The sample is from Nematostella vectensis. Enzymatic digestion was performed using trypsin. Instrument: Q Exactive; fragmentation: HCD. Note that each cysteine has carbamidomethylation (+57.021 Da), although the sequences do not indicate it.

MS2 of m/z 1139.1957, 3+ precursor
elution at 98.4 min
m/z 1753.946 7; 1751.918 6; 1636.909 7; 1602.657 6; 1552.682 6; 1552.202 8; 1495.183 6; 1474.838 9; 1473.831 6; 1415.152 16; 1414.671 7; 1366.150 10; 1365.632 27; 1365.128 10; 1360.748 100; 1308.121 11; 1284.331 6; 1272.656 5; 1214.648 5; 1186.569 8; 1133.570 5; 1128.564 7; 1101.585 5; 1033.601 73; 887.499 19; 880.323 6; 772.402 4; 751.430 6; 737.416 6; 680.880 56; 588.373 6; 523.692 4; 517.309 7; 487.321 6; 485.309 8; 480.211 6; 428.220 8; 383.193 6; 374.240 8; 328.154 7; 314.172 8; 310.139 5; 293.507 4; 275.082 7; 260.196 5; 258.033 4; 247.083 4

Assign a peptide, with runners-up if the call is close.
AEINCVDNEDGTCSVDYLPTEPGKYTINIK
Probability: 0.99

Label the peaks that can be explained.
260.196 (y2) | 374.240 (y3) | 487.321 (y4) | 588.373 (y5) | 751.430 (y6) | 1033.601 (y9) | 517.309 (y9^2+) | 1360.748 (y12) | 680.880 (y12^2+) | 1473.831 (y13) | 737.416 (y13^2+) | 1636.909 (y14) | 1751.918 (y15) | 1128.564 (y20^2+) | 1365.128 (y24^2+) | 1414.671 (y25^2+) | 314.172 (b3) | 428.220 (b4) | 275.082 (internal NC) | 1365.632 (y24^2+ isotope) | 1474.838 (y13 isotope)

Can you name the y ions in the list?
y2, y3, y4, y5, y6, y9, y12, y13, y14, y15, y20, y24 and y25.

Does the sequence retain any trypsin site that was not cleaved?
Missed sites: 1, after K24.

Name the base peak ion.
That's y12 at m/z 1360.748, in other words the last 12 residues (PTEPGKYTINIK), charge 1+.

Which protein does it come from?
Calponin-homology (CH) domain-containing protein (NEMVEDRAFT_v1g239614, A7RNL3), residues 2823 to 2852.